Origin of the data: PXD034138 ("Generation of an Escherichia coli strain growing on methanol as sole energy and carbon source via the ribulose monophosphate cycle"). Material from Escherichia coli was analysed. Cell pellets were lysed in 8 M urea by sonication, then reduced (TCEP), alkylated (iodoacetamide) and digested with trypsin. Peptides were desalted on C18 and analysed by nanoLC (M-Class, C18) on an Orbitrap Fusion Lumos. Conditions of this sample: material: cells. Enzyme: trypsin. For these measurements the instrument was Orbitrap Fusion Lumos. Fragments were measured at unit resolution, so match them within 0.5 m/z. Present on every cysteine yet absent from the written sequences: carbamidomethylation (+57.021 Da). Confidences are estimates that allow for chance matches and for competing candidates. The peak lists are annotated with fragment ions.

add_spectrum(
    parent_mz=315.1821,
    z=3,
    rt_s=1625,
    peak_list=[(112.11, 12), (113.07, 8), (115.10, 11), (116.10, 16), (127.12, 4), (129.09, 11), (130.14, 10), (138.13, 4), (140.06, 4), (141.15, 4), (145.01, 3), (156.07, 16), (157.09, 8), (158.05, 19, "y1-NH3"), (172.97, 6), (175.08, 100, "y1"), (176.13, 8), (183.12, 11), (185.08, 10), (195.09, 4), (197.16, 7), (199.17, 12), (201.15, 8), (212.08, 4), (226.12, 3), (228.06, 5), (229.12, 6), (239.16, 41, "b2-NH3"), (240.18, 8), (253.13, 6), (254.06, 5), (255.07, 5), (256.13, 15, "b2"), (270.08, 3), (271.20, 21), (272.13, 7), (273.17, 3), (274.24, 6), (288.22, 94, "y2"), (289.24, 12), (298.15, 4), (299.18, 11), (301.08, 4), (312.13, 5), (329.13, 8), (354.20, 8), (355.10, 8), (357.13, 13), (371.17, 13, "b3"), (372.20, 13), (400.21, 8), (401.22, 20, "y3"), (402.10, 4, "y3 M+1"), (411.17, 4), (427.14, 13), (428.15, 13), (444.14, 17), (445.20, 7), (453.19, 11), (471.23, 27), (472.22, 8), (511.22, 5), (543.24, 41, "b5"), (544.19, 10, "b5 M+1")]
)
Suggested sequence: VRDGDIIR (confidence 99%)
PTMs: none | Formula: C39H70N14O13 | Calculated monoisotopic mass: 942.5247 Da | Precursor mass error: -0.2 ppm | Cleavages seen: 5 of 7 | Species: Escherichia coli | Neutral mass: 942.524 Da